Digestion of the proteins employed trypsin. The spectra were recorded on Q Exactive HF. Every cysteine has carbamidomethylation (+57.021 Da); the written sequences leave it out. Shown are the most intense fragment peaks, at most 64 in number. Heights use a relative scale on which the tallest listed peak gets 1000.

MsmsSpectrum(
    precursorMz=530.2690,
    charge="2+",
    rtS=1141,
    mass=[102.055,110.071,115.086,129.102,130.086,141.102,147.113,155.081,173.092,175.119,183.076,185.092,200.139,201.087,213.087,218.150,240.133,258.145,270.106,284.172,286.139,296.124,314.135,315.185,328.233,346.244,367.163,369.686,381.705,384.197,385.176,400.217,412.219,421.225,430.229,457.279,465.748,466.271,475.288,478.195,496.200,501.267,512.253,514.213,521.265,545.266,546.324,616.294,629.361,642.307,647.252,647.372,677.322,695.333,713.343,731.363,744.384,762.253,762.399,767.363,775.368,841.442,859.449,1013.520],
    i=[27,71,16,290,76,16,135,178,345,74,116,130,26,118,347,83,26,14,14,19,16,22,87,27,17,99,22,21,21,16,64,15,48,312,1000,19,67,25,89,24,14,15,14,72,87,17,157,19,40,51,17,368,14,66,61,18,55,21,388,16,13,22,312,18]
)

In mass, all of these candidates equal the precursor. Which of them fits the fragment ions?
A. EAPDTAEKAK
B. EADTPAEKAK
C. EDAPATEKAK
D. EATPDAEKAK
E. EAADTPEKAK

It's A: EAPDTAEKAK.

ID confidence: almost certain, 99%
Marked peaks:
| m/z | ion |
|---|---|
| 430.229 | y8^2 |
| 762.399 | y7 |
| 647.372 | y6 |
| 213.087 | internal PD |
| 173.092 | a2 |
| 421.225 | y8-18^2 |
| 859.449 | y8 |
| 129.102 | y1-18 |
| 546.324 | y5 |
| 147.113 | y1 |
| 185.092 | internal PD-28 |
| 201.087 | b2 |
| 183.076 | b2-18 |
| 346.244 | y3 |
| 475.288 | y4 |
| 314.135 | internal PDT |
| 521.265 | precursor-18^2 |
| 218.150 | y2 |
| 130.086 | y1-17 |
| 514.213 | b5 |
| 465.748 | y9^2 |
| 744.384 | y7-18 |
| 642.307 | internal PDTAEK |
| 629.361 | y6-18 |
| 315.185 | y6-18^2 |
| 102.055 | a1 |
| 240.133 | internal EK-18 |
| 200.139 | y2-18 |
| 296.124 | internal PDT-18 |
| 841.442 | y8-18 |
| 381.705 | y7^2 |
| 457.279 | y4-18 |
| 328.233 | y3-18 |
| 400.217 | internal AEKA |
| 258.145 | internal EK |
| 496.200 | b5-18 |